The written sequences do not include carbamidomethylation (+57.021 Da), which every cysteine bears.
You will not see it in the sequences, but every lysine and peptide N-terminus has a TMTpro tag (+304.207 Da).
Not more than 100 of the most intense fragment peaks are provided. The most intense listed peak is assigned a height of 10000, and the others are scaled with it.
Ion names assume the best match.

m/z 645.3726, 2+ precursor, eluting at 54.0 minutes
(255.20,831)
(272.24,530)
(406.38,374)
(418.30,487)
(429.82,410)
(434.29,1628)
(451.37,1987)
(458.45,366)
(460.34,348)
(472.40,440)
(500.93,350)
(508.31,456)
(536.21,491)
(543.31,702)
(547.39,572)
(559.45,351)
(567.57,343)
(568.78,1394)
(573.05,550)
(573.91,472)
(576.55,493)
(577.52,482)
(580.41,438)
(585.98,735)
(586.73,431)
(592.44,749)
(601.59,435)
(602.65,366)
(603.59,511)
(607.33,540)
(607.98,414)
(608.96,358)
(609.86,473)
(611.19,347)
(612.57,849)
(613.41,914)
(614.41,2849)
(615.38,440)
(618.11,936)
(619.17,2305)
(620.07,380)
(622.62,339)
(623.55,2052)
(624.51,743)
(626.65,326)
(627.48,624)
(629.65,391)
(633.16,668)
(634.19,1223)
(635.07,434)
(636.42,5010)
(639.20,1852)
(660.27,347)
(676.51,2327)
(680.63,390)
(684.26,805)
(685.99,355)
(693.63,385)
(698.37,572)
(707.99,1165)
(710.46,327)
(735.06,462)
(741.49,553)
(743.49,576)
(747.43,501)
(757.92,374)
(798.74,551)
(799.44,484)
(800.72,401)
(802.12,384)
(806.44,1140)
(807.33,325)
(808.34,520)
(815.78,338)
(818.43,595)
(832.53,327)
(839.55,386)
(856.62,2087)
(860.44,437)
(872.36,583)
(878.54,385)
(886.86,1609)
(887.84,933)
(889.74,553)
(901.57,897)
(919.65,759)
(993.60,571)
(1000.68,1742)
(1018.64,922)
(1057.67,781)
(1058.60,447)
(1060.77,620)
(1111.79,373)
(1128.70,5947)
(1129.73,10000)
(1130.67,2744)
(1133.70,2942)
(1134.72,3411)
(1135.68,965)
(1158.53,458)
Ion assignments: precursor-H2O++ at 636.42, y6+ at 614.41, b3+ at 676.51, y8+ at 856.62, b7-H2O+ at 1000.68, b1+ at 434.29, b7+ at 1018.64, b6-H2O+ at 901.57, y2-NH3+ at 255.20, b6+ at 919.65, y5+ at 543.31, b5+ at 818.43, y7+ at 743.49, b2+ at 547.39, y2+ at 272.24, b4+ at 747.43, y4+ at 472.40, y6+ isotope at 615.38, y8-NH3+ at 839.55, a1+ at 406.38
Likeliest peptide: ELEAATVPR - 0.99
Bonds covered: 7 of 8
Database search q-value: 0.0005
Precursor neutral mass: 1288.731 Da
Order taken from the database: P8-R9

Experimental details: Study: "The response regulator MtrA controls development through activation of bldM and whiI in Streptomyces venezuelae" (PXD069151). Biological source: Streptomyces venezuelae. Sample conditions: strain: NRRL B-65442; material: mycelium from agar colonies; time: 5 days; mixed channels: wild type and mtrA deletion, each on MYM agar and R2YE agar; genome: NZ_CP018074.1. Digestion of the proteins employed trypsin. Measured on Orbitrap Eclipse (CID). Fragment m/z values are accurate only to about 0.5.